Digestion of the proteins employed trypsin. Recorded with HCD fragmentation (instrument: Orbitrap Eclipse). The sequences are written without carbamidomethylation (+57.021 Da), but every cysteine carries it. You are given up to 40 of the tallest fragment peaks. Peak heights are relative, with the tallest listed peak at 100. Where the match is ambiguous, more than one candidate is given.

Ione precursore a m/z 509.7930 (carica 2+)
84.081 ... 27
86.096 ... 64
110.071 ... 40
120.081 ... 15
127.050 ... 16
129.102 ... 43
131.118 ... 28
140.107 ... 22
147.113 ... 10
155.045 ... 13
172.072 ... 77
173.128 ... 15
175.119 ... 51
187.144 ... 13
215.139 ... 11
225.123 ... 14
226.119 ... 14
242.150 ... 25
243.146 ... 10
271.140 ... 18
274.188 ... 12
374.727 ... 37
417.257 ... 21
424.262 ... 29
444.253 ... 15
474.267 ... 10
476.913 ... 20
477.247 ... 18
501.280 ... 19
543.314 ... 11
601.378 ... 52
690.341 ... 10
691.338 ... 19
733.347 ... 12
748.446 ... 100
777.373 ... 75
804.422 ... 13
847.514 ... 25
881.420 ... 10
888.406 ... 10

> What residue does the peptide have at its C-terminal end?
R (arginine).

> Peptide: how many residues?
8 residues long.

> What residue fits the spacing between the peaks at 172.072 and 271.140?
Observed difference: 99.068. Matching residue: valine (V). Residue mass: 99.068.

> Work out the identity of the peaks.
84.081 K-NH3 immonium | 120.081 F immonium | 155.045 b2-NH3 | 172.072 b2 | 175.119 y1 | 243.146 a3 | 271.140 b3 | 374.727 y5^2+ | 417.257 y3 | 424.262 y6^2+ | 501.280 precursor-NH3^2+ | 601.378 y4 | 748.446 y5 | 847.514 y6

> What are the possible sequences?
GNVFK(prop)NKR, 90%

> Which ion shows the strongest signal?
The ion observed at m/z 748.446 is y5. It represents the last 5 residues (FKNKR), charge 1+.

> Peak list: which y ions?
y1, y3, y4, y5 and y6.

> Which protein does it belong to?
Large ribosomal subunit protein eL19 (RPL19, P84098, Homo sapiens), residues 129 to 136.

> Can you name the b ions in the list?
b2 and b3.